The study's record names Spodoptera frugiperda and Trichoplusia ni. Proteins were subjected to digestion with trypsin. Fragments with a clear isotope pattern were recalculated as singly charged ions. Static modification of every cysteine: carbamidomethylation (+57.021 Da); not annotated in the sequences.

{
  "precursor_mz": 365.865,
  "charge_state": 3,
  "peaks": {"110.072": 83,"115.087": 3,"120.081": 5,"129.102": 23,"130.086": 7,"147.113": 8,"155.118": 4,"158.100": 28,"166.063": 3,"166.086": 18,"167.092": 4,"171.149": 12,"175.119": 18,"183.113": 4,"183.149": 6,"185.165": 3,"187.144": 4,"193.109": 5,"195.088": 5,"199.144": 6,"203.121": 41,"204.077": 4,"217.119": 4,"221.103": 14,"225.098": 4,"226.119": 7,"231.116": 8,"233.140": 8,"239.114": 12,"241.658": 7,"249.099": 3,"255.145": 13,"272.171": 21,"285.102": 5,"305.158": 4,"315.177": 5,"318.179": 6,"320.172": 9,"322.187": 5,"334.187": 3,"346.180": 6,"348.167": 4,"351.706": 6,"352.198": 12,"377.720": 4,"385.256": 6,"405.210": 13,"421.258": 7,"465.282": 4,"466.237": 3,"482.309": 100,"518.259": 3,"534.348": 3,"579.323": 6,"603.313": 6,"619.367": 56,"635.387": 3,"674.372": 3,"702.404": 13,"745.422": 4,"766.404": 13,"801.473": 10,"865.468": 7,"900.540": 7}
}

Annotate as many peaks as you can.
482.309: y4
110.072: imm. H
619.367: y5
203.121: a2
272.171: y2
175.119: y1
766.404: y6
702.404: y6-CH4SO
255.145: y2-NH3
171.149: internal-VV-CO
801.473: y7-CH4SO
231.116: b2
865.468: y7
900.540: y8-CH4SO
241.658: y4++
385.256: y3
199.144: internal-VV
346.180: internal-VVM(+15.99)
285.102: internal-M(+15.99)H
322.187: y8+++
465.282: y4-NH3

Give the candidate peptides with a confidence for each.
MVVM(+15.99)HPLPR
Confidence in the match: 0.99
Could also be: nothing close